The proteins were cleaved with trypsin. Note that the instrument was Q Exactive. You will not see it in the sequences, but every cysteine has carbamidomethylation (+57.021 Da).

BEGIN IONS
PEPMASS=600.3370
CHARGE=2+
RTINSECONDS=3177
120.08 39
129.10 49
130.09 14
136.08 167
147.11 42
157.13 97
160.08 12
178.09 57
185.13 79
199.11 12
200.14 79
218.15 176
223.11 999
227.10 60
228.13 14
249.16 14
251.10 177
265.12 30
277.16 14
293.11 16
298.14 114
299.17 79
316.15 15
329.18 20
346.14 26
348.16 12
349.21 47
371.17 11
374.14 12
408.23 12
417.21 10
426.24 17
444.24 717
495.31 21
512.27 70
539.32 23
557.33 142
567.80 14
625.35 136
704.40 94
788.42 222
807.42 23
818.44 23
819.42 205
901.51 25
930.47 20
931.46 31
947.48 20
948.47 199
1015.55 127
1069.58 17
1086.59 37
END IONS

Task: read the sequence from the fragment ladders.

The precursor ion (m/z 600.3370, charge 2+) has a neutral mass of 1198.659 Da.

y-ion series, C-terminus onward, starting at 19.018 (water plus a proton):
y1 147.11: +128.09 = K
y3 349.21: +202.10 = perhaps T + T
y4 512.27: +163.06 = Y
y5 625.35: +113.08 = L/I
y6 788.42: +163.07 = Y
y7 901.51: +113.09 = L/I
y8 1015.55: +114.04 = N
y9 1086.59: +71.04 = A
Subtracting the last y ion from MH+: 113.08 = L/I

b ions in order from the N-terminus, measured from a proton (1.007):
b2 185.13: +184.12 = a mass that would fit A + L/I
b3 299.17: +114.04 = N

Partial sequence: LANLYLY{202.10}K. I and L are not distinguished.

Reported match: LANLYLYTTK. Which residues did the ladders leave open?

TT weighs 202.095, for the gap of 202.10.
Its calculated mass is 1198.660 Da, and the precursor gives 1198.659.

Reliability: very strong, 99%
Fragment ions:
- y1-H2O, 129.10
- y1-NH3, 130.09
- immonium Y, 136.08
- y1, 147.11
- a2, 157.13
- b2, 185.13
- b3, 299.17
- y3, 349.21
- y4, 512.27
- y5, 625.35
- y6, 788.42
- y7, 901.51
- y8, 1015.55
- y9, 1086.59
Looks chimeric with: SYENFLPEAK [z=2] - y2 218.15, b2 251.10, y4 444.24, y5 557.33, y6 704.40, y7 818.44, y8 947.48